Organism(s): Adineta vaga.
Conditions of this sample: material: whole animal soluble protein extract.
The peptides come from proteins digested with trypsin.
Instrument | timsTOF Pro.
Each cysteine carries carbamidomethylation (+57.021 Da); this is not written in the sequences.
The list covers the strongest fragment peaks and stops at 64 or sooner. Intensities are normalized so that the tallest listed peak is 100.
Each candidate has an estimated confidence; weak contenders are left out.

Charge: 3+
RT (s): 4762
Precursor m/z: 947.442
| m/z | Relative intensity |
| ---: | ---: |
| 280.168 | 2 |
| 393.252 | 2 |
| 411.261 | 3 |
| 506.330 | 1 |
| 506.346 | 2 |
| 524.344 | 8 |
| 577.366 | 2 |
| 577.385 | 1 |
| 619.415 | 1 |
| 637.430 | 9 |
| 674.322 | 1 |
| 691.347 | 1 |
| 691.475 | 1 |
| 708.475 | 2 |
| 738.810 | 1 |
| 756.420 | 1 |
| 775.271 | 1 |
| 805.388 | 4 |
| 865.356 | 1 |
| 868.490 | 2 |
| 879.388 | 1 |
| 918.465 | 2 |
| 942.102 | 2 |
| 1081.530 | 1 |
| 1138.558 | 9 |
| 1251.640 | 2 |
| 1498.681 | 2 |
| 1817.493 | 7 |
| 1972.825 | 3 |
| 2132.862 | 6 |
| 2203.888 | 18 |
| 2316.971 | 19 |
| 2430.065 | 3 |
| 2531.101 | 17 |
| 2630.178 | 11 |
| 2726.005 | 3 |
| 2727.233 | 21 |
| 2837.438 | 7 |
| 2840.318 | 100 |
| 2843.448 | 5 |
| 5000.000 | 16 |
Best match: IPVTIIACTDDDDCIGYLNDWDKK (confident)
Elemental formula: C123H190N30O43S2
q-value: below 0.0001
Measured neutral mass: 2839.304 Da
Ion assignments:
691.35 → y5
805.39 → y6
918.47 → y7
1081.53 → y8
1138.56 → y9
1251.64 → y10
1972.83 → y16
2132.86 → y17
2203.89 → y18
2316.97 → y19
2430.07 → y20
2531.10 → y21
2630.18 → y22
2727.23 → y23
411.26 → b4
524.34 → b5
637.43 → b6
708.48 → b7
868.49 → b8
674.32 → y5-NH3
393.25 → b4-H2O
506.33 → b5-H2O
619.42 → b6-H2O
2840.32 → parent